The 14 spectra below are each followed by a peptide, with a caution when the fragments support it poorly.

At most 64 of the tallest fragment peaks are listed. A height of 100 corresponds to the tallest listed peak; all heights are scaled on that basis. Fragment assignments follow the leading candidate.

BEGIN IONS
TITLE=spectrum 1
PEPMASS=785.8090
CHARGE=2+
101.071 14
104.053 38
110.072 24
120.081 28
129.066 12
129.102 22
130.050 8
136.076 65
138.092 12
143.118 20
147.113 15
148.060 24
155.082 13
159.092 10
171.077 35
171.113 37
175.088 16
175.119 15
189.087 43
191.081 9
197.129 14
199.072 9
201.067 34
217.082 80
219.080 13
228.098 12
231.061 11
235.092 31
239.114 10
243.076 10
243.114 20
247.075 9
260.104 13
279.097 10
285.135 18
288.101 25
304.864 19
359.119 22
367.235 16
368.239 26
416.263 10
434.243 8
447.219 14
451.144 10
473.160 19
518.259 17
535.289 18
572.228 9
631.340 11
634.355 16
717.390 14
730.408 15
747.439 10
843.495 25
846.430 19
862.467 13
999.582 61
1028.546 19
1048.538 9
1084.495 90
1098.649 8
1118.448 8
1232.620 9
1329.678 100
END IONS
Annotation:
ion	m/z
imm(M)	104.05
imm(H)	110.07
imm(F)	120.08
y1-H2O	130.05
y1	148.06
imm(W)	159.09
a2	189.09
b2-H2O	199.07
b2	217.08
y2	235.09
b10	1118.45
Candidate: TDMDGVFHTNW[Dioxidation]SE, probability 0.40

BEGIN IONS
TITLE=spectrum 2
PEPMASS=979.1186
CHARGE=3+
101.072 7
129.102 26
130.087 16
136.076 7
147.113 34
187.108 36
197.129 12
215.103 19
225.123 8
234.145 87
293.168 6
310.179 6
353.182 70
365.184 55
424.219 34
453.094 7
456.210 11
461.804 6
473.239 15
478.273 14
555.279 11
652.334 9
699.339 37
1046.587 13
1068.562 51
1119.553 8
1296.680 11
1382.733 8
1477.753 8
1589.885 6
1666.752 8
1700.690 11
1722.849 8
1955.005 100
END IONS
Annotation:
ion	m/z
a1	101.07
y1-H2O	129.10
y1-NH3	130.09
imm(Y)	136.08
y1	147.11
b2-NH3	225.12
y2	310.18
b3-NH3	353.18
b4-NH3	424.22
y3-NH3	456.21
y3	473.24
y5	699.34
Candidate: QIQALGFSYDWDREIN[Ammonia-loss]TTDPEYYK, probability 0.15 / Q[Ammonia-loss]IQALGFSYDWDREINTTDPEYYK, probability 0.10 / QIQ[Ammonia-loss]ALGFSYDWDREINTTDPEYYK, probability 0.10
The peaks do not settle the modification site.

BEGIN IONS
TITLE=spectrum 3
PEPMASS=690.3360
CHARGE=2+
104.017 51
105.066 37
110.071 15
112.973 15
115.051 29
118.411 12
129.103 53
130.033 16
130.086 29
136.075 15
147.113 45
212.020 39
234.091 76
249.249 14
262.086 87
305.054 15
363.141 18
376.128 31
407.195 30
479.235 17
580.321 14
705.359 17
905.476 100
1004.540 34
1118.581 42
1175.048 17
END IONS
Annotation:
ion	m/z
y1-H2O	129.10
y1-NH3	130.09
y1	147.11
a2	234.09
b2	262.09
b3	376.13
y3	407.20
y6	705.36
y8	905.48
y9	1004.54
y10	1118.58
Candidate: SC[+71.0371]NVTVNLAMEK, probability 0.90

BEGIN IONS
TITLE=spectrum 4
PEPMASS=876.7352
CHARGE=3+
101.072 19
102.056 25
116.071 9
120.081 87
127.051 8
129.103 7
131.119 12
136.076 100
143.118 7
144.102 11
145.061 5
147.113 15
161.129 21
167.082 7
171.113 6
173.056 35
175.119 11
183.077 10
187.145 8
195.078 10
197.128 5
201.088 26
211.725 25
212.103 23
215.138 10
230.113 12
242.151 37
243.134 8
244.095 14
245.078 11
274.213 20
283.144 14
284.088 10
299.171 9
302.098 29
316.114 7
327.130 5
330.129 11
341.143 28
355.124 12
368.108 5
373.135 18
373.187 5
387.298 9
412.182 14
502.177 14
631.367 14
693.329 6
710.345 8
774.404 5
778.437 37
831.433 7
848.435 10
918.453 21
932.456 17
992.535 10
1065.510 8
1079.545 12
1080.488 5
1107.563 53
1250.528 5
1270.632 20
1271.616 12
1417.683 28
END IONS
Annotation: no assignments
Candidate: none found

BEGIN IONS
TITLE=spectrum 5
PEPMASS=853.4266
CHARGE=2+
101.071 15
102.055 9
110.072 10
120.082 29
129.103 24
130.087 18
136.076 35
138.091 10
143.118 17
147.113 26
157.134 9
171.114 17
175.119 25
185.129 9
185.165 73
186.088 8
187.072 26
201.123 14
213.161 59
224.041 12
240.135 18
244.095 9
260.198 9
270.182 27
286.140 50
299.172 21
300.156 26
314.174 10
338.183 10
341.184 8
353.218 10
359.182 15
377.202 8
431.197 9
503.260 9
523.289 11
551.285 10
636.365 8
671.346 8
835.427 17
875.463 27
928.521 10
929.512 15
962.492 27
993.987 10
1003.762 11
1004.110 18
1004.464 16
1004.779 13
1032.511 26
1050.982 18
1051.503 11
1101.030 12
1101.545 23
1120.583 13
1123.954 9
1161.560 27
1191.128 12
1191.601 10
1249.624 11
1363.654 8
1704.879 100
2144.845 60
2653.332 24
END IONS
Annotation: no assignments
Candidate: not identified

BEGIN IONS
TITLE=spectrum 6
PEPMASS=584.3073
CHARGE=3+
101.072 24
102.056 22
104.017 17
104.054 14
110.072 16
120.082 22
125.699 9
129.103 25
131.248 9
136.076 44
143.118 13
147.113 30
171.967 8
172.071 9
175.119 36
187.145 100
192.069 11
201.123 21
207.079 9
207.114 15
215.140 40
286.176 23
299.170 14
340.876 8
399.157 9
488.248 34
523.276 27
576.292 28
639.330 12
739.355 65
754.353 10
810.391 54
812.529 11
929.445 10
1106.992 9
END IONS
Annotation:
ion	m/z
imm(Q)	101.07
imm(Y)	136.08
int GN	172.07
y1	175.12
a2	187.15
b2	215.14
b3	286.18
int AVQ	299.17
y4	576.29
y5	739.36
y6	810.39
Candidate: TIAVQGVGNVAYNLC[+71.0371]R picked at isotope +2, probability 0.55 / TIAVQGVGN[+0.9840]VAYNLC[+71.0371]R picked at isotope +1, probability 0.25 / TIAVQ[+0.9840]GVGNVAYNLC[+71.0371]R picked at isotope +1, probability 0.10
Either deamidation, or the instrument picked a heavier isotope.

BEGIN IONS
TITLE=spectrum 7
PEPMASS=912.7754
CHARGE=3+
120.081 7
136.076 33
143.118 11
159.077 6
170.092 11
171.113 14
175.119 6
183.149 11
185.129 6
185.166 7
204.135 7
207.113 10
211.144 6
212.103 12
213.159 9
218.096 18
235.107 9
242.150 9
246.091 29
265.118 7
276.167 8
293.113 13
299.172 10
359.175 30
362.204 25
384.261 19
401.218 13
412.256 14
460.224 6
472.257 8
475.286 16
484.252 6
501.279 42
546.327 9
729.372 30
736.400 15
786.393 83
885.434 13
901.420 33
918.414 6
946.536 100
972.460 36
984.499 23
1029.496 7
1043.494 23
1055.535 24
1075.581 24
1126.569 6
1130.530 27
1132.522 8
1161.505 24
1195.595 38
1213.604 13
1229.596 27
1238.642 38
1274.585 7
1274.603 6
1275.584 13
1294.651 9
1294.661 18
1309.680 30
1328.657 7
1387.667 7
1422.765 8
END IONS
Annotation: no assignments
Candidate: unknown

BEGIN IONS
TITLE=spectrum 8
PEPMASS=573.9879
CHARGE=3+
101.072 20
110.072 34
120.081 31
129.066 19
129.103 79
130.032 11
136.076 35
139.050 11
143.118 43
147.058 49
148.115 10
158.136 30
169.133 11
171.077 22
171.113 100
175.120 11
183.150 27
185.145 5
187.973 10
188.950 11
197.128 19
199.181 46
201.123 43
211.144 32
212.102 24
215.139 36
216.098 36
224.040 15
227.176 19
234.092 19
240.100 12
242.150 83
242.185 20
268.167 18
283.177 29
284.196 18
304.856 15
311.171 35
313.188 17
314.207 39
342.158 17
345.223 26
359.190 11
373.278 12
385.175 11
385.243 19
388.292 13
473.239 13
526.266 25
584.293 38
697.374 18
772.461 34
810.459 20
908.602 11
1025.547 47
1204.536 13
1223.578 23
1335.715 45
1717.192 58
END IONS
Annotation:
ion	m/z
imm(Q)	101.07
imm(H)	110.07
a2	143.12
b2	171.11
int PGG	212.10
b3	284.20
int PGGV	311.17
int LIS	314.21
b4	385.24
int PGGVSQ	526.27
y5	584.29
y6	697.37
y7	810.46
y9	1025.55
y13	1335.72
Candidate: VALTPGGVSQLISNGHR[Methyl], probability 0.25

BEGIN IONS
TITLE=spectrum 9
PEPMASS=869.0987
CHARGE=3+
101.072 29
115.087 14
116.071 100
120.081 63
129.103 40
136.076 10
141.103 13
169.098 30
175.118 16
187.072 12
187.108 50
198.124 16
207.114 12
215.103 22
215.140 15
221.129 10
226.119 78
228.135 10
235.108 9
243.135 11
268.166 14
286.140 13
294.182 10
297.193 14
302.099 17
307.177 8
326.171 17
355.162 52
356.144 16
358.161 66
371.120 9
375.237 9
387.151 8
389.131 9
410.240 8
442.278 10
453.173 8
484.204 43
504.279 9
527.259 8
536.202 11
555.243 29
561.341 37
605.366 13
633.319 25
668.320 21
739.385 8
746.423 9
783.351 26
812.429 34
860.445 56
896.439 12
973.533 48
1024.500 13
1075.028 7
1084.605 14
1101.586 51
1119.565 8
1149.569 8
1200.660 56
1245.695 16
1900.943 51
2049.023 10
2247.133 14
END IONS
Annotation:
ion	m/z
imm(F)	120.08
y1-H2O	129.10
imm(Y)	136.08
a2	187.11
b2	215.10
int PAV	268.17
y2	294.18
int KPA	297.19
int PEE	356.14
b3	358.16
y3-H2O	375.24
int HAED	453.17
y5	561.34
y19++	1075.03
y12	1245.70
y17	1900.94
Candidate: DVE[Methyl]VTFPEEYHAEDLAGKPAVFK, probability 0.40

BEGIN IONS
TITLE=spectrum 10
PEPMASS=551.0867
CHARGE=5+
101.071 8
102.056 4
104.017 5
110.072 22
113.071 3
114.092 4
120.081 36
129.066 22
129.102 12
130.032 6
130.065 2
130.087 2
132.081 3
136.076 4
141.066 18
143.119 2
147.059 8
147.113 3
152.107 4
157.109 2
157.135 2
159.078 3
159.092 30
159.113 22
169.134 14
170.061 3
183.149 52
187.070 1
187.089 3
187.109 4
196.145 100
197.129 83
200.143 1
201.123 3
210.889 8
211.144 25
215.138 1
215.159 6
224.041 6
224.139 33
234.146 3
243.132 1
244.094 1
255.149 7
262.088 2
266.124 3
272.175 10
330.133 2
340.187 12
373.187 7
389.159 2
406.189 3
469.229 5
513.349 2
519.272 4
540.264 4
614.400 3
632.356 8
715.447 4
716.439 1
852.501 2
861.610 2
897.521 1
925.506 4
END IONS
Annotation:
ion	m/z
imm(Q)	101.07
imm(E)	102.06
imm(H)	110.07
imm(F)	120.08
y1-H2O	157.11
imm(W)	159.09
a2	159.11
b2	187.11
y2-NH3	255.15
y2	272.18
b3	373.19
y4	513.35
y5	614.40
y6	715.45
y7	852.50
Candidate: SVWLFDC[+71.0371]GEATQHQILHTTIKPR, probability 0.90

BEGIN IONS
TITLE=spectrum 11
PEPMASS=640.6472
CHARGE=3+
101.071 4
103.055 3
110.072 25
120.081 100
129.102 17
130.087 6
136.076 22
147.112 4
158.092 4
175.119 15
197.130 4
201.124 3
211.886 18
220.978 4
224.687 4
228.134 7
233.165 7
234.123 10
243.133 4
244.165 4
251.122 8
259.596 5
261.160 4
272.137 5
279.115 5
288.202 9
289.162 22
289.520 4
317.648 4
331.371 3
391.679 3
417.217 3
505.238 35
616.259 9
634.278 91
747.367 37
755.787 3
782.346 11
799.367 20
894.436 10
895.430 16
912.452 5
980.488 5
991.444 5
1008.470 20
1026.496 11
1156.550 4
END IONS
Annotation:
ion	m/z
a1	101.07
imm(H)	110.07
imm(F)	120.08
y1-NH3	158.09
y1	175.12
int IN	228.13
int FI-CO	233.17
int LE	243.13
int FI	261.16
y2-NH3	272.14
y2	289.16
y5++	317.65
b7-NH3++	391.68
y4	505.24
y5-H2O	616.26
y5	634.28
y6	747.37
b7-NH3	782.35
b7	799.37
y7	894.44
b8-NH3	895.43
b8	912.45
y8-NH3	991.44
y8	1008.47
b9	1026.50
b10-NH3	1156.55
Candidate: QITHGN[Deamidated]FINFLESENR, probability 0.55 / Q[Deamidated]ITHGNFINFLESENR, probability 0.35
The peaks do not settle the modification site.

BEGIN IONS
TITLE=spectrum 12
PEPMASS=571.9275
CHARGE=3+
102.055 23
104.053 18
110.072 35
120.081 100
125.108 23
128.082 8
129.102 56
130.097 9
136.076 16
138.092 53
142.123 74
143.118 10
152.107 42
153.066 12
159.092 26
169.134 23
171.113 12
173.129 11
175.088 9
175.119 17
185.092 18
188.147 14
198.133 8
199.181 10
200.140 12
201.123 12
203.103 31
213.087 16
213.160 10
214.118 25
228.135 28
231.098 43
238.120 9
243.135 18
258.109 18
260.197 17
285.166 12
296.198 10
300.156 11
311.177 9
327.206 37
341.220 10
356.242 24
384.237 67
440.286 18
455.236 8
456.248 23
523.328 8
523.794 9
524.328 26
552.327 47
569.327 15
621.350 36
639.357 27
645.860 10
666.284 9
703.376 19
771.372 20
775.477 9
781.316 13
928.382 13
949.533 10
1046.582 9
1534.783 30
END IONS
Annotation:
ion	m/z
imm(M)	104.05
imm(F)	120.08
y1-H2O	129.10
imm(W)	159.09
b2	285.17
b6-H2O++	311.18
a3	356.24
b3	384.24
a5	524.33
b5	552.33
b6-H2O	621.35
b6	639.36
y4	666.28
y5	781.32
y6	928.38
Candidate: RQVPASM[Oxidation]FDDWW[Dioxidation]K, probability 0.45 / RQVPASM[Oxidation]FDDW[Dioxidation]WK, probability 0.40
The peaks do not settle the modification site.

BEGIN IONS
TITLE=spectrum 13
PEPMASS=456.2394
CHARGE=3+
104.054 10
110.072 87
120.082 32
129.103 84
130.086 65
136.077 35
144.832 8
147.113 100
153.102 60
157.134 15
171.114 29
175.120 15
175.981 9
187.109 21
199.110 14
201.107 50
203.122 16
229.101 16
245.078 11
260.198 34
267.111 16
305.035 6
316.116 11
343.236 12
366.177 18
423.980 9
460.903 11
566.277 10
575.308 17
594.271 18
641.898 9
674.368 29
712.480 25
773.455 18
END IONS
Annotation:
ion	m/z
imm(M)	104.05
imm(H)	110.07
y1-H2O	129.10
y1-NH3	130.09
y1	147.11
a2	201.11
b2	229.10
int DE	245.08
y2	260.20
int EH	267.11
int DEA	316.12
int VEH	366.18
a5	566.28
y5	575.31
b5	594.27
y6	674.37
y7	773.46
Candidate: PMVEHVVDEALK, probability 0.99
Matched intensity: 65% | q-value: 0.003 | Order not shown by the fragments: P1-M2, V3-H5, D8-A10

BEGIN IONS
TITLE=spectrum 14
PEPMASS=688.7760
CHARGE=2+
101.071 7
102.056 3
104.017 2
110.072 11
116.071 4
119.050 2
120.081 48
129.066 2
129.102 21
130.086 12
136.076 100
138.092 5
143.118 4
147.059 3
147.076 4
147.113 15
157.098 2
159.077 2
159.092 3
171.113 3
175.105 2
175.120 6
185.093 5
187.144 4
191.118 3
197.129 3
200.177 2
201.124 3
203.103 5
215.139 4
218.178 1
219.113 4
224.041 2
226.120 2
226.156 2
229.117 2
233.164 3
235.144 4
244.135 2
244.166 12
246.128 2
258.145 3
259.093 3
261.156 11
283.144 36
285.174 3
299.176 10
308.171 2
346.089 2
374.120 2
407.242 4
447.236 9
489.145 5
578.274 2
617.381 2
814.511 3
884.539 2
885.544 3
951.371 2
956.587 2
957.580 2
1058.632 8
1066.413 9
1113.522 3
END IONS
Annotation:
ion	m/z
imm(F)	120.08
y1-H2O	129.10
y1-NH3	130.09
imm(Y)	136.08
y1	147.11
imm(W)	159.09
int DE[Methyl]	259.09
y2	261.16
a2	283.14
int DDD	346.09
int DDE[Methyl]	374.12
y3	447.24
int DDDE[Methyl]	489.15
y4	578.27
y8	1066.41
Candidate: YFDDDE[Methyl]MWNK, probability 0.35 / YFDDD[Methyl]EMWNK, probability 0.25 / YFDD[Methyl]DEMWNK, probability 0.25
The peaks do not settle the modification site.

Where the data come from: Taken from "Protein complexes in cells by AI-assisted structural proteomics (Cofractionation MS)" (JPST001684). The biological material was derived from Bacillus subtilis subsp. subtilis str. 168. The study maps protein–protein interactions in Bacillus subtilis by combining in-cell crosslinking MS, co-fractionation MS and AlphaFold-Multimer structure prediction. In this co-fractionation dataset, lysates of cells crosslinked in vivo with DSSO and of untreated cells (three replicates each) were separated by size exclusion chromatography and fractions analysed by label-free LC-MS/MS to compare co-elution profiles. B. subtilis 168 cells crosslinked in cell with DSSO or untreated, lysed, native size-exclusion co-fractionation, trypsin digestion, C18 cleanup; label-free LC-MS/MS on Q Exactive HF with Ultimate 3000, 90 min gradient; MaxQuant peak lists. Enzymatic digestion was performed using trypsin.